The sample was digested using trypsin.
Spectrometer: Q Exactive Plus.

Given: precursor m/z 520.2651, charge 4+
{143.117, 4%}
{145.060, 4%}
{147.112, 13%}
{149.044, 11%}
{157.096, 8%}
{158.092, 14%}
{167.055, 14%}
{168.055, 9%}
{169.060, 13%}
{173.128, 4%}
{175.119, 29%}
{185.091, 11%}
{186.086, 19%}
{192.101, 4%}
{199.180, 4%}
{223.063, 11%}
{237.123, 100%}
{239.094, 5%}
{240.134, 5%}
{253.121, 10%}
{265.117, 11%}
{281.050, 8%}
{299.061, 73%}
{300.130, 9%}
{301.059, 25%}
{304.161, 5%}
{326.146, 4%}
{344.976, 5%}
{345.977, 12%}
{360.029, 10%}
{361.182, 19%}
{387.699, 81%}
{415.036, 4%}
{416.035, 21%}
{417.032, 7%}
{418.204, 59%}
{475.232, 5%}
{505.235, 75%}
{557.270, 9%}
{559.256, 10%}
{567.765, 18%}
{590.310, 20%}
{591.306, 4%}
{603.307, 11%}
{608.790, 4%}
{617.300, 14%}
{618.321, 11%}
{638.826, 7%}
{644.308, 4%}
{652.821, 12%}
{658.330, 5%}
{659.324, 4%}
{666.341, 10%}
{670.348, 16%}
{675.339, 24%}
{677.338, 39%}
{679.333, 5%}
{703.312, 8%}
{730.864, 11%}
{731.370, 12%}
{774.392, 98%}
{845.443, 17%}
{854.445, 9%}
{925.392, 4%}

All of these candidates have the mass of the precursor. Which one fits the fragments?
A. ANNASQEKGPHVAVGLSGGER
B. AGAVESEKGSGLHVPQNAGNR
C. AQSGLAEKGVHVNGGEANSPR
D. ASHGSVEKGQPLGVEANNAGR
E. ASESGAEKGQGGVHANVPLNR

A, ANNASQEKGPHVAVGLSGGER. How many b and y ions does each candidate match? 16 for A, 3 for B, 2 for C, 2 for D and 1 for E.

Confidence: confident
Interpreted peaks: y1+ = 175.119, y2+ = 304.161, y3+ = 361.182, y4+ = 418.204, y5+ = 505.235, y5++ = 253.121, y6+ = 618.321, y7+ = 675.339, y9+ = 845.443, y17++ = 854.445, b2+ = 186.086, b3+ = 300.130, b11++ = 567.765, b12++ = 617.300, b13++ = 652.821, b15++ = 730.864, b2-NH3+ = 169.060, b11-NH3++ = 559.256, b12-NH3++ = 608.790, b13-NH3++ = 644.308, a2+ = 158.092, b15++ 13C = 731.370